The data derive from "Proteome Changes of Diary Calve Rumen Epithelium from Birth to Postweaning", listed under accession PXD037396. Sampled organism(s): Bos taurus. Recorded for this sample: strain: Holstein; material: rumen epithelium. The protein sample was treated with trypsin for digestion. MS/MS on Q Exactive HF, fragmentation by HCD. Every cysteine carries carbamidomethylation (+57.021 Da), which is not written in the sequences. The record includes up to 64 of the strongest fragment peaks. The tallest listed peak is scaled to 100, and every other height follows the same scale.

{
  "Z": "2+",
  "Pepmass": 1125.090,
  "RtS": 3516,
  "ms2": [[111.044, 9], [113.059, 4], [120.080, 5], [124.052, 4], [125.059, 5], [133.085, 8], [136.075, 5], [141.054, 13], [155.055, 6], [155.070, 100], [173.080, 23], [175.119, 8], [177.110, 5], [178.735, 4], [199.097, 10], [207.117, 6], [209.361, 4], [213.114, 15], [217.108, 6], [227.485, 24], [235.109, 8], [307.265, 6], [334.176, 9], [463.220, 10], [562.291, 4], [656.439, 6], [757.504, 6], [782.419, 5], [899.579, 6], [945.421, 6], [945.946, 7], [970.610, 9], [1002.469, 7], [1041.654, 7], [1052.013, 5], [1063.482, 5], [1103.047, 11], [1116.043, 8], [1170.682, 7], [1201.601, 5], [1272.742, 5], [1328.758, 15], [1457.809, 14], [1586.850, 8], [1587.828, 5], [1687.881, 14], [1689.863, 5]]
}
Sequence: SFVEVTEEGTEAAAATGVVIIR [firm]
Modifications: none
Formula: C98H161N25O35
Explained intensity: 31%
Cleavages seen: 14 of 21
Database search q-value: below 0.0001
Precursor neutral mass: 2248.165 Da
Order not shown by the fragments: S1-F2, G9-T10, G17-I21
Peak identities:
120.08  F immonium
175.12  y1
207.12  a2
235.11  b2
334.18  b3
463.22  b4
562.29  b5
656.44  y6
757.50  y7
899.58  y9
970.61  y10
1041.65  y11
1170.68  y12
1328.76  y14
1457.81  y15
1586.85  y16
1687.88  y17